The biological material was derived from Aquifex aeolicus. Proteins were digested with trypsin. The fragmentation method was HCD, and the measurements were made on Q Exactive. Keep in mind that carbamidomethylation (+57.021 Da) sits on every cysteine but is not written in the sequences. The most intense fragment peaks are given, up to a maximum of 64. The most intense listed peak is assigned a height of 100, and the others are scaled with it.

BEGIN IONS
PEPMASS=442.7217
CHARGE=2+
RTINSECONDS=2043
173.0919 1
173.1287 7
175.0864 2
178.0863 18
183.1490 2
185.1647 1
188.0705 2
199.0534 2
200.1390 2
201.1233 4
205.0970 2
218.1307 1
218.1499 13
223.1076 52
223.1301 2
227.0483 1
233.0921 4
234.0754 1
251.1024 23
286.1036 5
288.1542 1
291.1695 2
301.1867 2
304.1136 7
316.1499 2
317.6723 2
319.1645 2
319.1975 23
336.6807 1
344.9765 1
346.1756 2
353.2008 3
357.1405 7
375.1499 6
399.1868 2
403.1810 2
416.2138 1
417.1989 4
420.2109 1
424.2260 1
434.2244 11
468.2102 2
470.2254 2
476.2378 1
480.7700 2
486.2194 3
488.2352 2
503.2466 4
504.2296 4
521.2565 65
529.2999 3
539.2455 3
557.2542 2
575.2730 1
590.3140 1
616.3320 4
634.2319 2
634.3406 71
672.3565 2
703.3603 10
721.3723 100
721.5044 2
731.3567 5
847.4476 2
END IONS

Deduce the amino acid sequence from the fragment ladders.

The 2+ precursor at m/z 442.7217 corresponds to a neutral mass of 883.429 Da.

The y-ion series, read from the C-terminus, with a start of 19.018 (water plus a proton):
y2 218.1499: +199.1321 = a gap that could be A + K
y3 319.1975: +101.0476 = T
y4 434.2244: +115.0269 = D
y5 521.2565: +87.0321 = S
y6 634.3406: +113.0841 = L/I
y7 721.3723: +87.0317 = S
Last y ion to MH+: 163.06 = Y

Partial sequence: YSLSDT<199.1321>. L stands for leucine or isoleucine, which have the same mass.

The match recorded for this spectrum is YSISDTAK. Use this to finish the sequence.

- AK: calculated 199.132, observed 199.1321
Its calculated mass is 883.429 Da, and the precursor gives 883.429.

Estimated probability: 0.99
Annotation: 721.3723 is y7; 634.3406 is y6; 521.2565 is y5; 223.1076 is a2; 251.1024 is b2; 319.1975 is y3; 218.1499 is y2; 434.2244 is y4; 703.3603 is y7-H2O; 304.1136 is int SDT; 375.1499 is int SDTA; 286.1036 is int SDT-H2O; 201.1233 is y2-NH3; 616.3320 is y6-H2O; 233.0921 is b2-H2O; 503.2466 is y5-H2O; 504.2296 is y5-NH3; 417.1989 is y4-NH3; 346.1756 is b3-H2O; 316.1499 is int ISD; 200.1390 is y2-H2O; 403.1810 is int SISD; 301.1867 is y3-H2O; 317.6723 is y6++; 288.1542 is int SIS; 416.2138 is y4-H2O; 173.0919 is int TA